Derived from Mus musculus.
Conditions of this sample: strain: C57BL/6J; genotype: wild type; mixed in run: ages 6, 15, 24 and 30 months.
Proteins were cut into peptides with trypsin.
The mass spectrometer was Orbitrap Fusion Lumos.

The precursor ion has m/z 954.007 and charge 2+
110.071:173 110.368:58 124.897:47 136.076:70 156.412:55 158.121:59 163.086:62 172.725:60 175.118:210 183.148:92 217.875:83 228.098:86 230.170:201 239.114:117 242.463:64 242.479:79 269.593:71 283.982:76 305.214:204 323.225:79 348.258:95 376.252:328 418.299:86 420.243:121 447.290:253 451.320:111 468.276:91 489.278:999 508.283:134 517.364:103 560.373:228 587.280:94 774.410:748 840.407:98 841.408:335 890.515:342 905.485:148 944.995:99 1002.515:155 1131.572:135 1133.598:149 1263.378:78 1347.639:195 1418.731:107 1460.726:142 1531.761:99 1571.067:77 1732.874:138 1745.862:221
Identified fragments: y(1) +R 175.118; y(5) 489.278; y(8) +AVD 774.410; y(10) +LD 1002.515; y(11) +E 1131.572; y(13) +SE 1347.639; y(14) +L 1460.726; y(15) +A 1531.761; b(1) +[TMTpro]-A 376.252; b(2) +A 447.290; b(3) +L 560.373; b(6) +SEE 905.485; b(8) +LD 1133.598; b(11) +AVD 1418.731; b(15) 1732.874; y(6)-NH3 587.280; a(1) 348.258; prec-H2O 2+ 944.995; tag ion 305.214
Candidate peptides:
#1 [TMTpro]-AALSEELDAVDTGVGR (firm, 99%)
Modified residues: a TMTpro tag on the N-terminus
Explained intensity: 58%
Bonds covered: 8 of 15
Protein match: DNA fragmentation factor subunit alpha (Dffa, O54786)
Measured neutral mass: 1905.999 Da
Order taken from the database: S4-E5, L7-D8, A9-D11, T12-G15